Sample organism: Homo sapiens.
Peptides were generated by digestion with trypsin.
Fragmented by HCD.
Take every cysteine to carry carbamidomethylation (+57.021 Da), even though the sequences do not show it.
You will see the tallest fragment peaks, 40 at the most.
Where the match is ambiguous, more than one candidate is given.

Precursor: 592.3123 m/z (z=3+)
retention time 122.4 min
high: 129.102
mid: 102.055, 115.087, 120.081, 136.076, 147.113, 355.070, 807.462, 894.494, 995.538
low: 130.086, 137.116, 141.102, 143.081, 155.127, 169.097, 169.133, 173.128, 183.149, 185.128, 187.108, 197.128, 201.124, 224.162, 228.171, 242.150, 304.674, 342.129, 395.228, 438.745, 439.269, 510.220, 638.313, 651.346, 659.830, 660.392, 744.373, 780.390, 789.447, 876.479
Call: (+43.01)-VKPAPDETSFSEALLK, 99%
PTMs: carbamylation on the N-terminus; Formula: C79H127N19O27; Monoisotopic mass: 1773.9149 Da; Explained intensity: 72%; Bond coverage: 8 of 15; Source protein: Interleukin enhancer-binding factor 2 (ILF2, Q12905); Residues: 44-59; Protein's organism: Homo sapiens; Precursor neutral mass: 1773.915 Da; Residues whose order the peaks leave open: K2-A4, P5-D6, S11-L15
Annotation:
102.06 immonium E
115.09 a1
120.08 immonium F
129.10 y1-H2O
130.09 y1-NH3
141.10 internal PA-CO
143.08 b1
147.11 y1
169.10 internal PA
185.13 internal AL
342.13 internal PDE
395.23 y7-H2O(2+)
438.75 y8-H2O(2+)
439.27 b4
510.22 internal PAPDE
651.35 b6
659.83 y12-H2O(2+)
660.39 y6
744.37 y14-NH3(2+)
780.39 b7
789.45 y7-H2O
807.46 y7
876.48 y8-H2O
894.49 y8
995.54 y9